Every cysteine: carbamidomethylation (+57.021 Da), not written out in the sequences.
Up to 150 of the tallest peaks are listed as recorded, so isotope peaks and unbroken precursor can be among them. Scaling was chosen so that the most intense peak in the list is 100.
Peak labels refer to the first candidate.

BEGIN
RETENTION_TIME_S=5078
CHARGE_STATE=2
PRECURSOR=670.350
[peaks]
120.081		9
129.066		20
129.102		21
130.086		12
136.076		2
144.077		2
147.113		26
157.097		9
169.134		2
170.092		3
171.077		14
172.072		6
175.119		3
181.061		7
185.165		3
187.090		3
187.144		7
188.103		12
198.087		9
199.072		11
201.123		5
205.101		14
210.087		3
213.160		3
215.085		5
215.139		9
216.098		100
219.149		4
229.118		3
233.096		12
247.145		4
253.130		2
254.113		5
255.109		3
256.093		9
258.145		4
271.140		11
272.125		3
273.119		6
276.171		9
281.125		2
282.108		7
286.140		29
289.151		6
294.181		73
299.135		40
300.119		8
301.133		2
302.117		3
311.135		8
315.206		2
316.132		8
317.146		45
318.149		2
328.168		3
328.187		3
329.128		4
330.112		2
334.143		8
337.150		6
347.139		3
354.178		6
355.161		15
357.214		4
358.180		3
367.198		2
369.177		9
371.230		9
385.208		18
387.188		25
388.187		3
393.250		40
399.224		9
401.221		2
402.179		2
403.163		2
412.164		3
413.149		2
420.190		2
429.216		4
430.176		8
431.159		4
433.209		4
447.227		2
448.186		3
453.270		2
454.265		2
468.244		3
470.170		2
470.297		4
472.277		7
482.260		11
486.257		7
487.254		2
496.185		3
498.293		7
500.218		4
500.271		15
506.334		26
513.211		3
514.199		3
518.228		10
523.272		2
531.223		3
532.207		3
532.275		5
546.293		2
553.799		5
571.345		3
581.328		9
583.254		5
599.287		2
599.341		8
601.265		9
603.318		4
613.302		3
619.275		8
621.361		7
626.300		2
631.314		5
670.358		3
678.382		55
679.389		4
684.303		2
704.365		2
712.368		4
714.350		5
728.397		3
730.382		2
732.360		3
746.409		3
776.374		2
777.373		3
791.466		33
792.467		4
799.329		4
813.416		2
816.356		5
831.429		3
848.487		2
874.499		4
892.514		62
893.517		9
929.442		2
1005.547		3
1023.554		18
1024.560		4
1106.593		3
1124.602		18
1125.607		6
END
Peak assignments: immonium F at 120.081, y1-H2O at 129.102, y1-NH3 at 130.086, y1 at 147.113, internal IV-CO at 185.165, internal TL-CO at 187.144, a2 at 188.103, b2-H2O at 198.087, b2-NH3 at 199.072, internal DI-CO at 201.123, internal TM-CO at 205.101, internal IV at 213.160, internal TM-H2O at 215.085, internal TL at 215.139, b2 at 216.098, internal VF-CO at 219.149, internal DI at 229.118, internal TM at 233.096, internal VF at 247.145, y2-H2O at 276.171, internal LGD at 286.140, a3 at 289.151, y2 at 294.181, b3-H2O at 299.135, b3-NH3 at 300.119, internal TMT-H2O at 316.132, b3 at 317.146, b3 iso1 at 318.149, internal DIV at 328.187, internal NTM-H2O at 329.128, internal TMT at 334.143, internal NTM at 347.139, internal GDIV at 385.208, internal TLGD at 387.188, internal TLGD iso1 at 388.187, y3 at 393.250, internal LGDI at 399.224, a4 at 420.190, b4-H2O at 430.176, b4-NH3 at 431.159, internal TMTL at 447.227, b4 at 448.186, y4 at 506.334, b5-H2O at 531.223, b5-NH3 at 532.207, y10-H2O++ at 553.799, y5 at 621.361, y6 at 678.382, y6 iso1 at 679.389, y7 at 791.466, y7 iso1 at 792.467, b8-H2O at 816.356, y8-H2O at 874.499, y8 at 892.514, y8 iso1 at 893.517, b9-H2O at 929.442, y9-H2O at 1005.547, y9 at 1023.554, y9 iso1 at 1024.560, y10-H2O at 1106.593, y10 at 1124.602, y10 iso1 at 1125.607
Possible peptides:
* TNTMTLGDIVFK	secure, 99%
Modified residues: none | Calculated mass: 1338.6853 Da | Explained intensity: 68% | Organism: Homo sapiens

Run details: The sample is from Homo sapiens. Fragmentation type: HCD.